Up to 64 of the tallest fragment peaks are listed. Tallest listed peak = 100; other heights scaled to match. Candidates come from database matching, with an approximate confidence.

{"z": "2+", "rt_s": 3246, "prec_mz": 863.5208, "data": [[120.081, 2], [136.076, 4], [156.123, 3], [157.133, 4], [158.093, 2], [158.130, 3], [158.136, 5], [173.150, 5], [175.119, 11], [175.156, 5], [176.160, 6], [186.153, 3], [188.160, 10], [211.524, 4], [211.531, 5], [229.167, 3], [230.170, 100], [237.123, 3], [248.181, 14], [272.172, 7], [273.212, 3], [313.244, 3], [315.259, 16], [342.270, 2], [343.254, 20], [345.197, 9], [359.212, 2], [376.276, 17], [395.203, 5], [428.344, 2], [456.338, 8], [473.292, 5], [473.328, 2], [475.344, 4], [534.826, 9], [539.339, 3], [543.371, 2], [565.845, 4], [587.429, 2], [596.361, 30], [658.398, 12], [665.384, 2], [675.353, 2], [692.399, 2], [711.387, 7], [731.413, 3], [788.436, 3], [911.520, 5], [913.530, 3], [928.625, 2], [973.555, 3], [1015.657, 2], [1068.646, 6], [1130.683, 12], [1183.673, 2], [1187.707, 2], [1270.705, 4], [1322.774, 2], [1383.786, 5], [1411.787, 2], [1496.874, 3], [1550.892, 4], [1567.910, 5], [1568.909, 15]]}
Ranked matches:
1. [TMT6plex]-IISDK[TMT6plex]DGYK[TMT6plex] (confident, 99%)
PTMs: a TMT 6/10/11-plex tag on the N-terminus, a TMT 6/10/11-plex tag on K5 and a TMT 6/10/11-plex tag on K9
Formula: C70[13C]12H135N14[15N]3O22
Error: -0.6 ppm
Source protein: Dipeptidyl peptidase 4 (Dpp4, P28843)
Position in protein: 368-376
Protein's organism: Mus musculus
Observed mass: 1725.027 Da
Residues the ladder does not order: none
Peak assignments: Y immonium (136.076), cleaved tag (230.170), a1 (315.259), b1 (343.254), y1 (376.276), a2 (428.344), b2 (456.338), y5(2+) (534.826), y2 (539.339), b3 (543.371), b6(2+) (565.845), y3 (596.361), b4 (658.398), SDK[TMT6plex]D internal (675.353), y8(2+) (692.399), y4 (711.387), b5 (1015.657), y5 (1068.646), b6 (1130.683), y6 (1183.673), b7 (1187.707), y7 (1270.705), y8 (1383.786)

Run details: The sample was obtained from Mus musculus. Recorded for this sample: material: liver. Proteolysis: trypsin. These spectra were measured on Q Exactive HF.